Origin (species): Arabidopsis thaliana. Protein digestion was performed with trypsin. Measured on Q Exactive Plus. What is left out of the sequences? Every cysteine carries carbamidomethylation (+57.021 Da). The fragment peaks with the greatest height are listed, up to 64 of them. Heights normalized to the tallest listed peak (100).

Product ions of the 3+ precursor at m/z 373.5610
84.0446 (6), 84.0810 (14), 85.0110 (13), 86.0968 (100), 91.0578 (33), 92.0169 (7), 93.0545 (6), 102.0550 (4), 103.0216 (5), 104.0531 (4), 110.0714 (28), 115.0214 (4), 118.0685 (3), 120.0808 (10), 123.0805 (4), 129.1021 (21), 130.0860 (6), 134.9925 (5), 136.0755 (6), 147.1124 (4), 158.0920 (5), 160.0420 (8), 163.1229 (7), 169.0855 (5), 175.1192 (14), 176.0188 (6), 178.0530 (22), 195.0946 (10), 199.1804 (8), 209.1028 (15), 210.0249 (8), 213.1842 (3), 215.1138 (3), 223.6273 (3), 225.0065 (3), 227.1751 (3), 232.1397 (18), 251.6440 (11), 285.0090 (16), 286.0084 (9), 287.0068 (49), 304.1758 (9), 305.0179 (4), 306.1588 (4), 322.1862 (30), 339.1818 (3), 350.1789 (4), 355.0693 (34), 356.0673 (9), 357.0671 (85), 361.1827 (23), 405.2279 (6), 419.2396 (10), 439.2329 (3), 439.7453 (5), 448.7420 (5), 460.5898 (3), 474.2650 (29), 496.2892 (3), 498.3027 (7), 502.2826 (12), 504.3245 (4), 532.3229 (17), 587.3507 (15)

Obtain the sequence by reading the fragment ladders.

Since the precursor at m/z 373.5610 has charge 3+, its neutral mass is 1117.661 Da.

y ladder from the C-terminus, baseline water + proton = 19.018:
y1 175.1192: +156.1014 = R
y2 232.1397: +57.0205 = G
y3 361.1827: +129.0430 = E
y4 474.2650: +113.0823 = L/I
y5 587.3507: +113.0857 = L/I
Remaining mass between the last y ion and MH+: 531.32 = an unread stretch

Starting from a proton (1.007), the b series reads from the N-terminus:
b2 209.1028: +208.0955 = a gap that fits A + H (order open)
b3 322.1862: +113.0834 = L/I
b4 419.2396: +97.0534 = P
b5 532.3229: +113.0833 = L/I

The steps fix {208.0955}LPLLLEGR, where a mass stands for residues that they leave open. I and L are not distinguished.

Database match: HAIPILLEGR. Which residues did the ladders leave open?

208.0955 = HA (calculated 208.096)
Whole peptide: calculated 1117.661 Da, measured 1117.661.

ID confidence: 99%
Assignments: imm. E-H2O 84.0446 | imm. L/I 86.0968 | imm. E 102.0550 | imm. H 110.0714 | y1-NH3 158.0920 | y1 175.1192 | b2 209.1028 | y2-NH3 215.1138 | y2 232.1397 | b3-H2O 304.1758 | b3 322.1862 | y3 361.1827 | b4 419.2396 | y4 474.2650 | a5 504.3245 | b5 532.3229 | y5 587.3507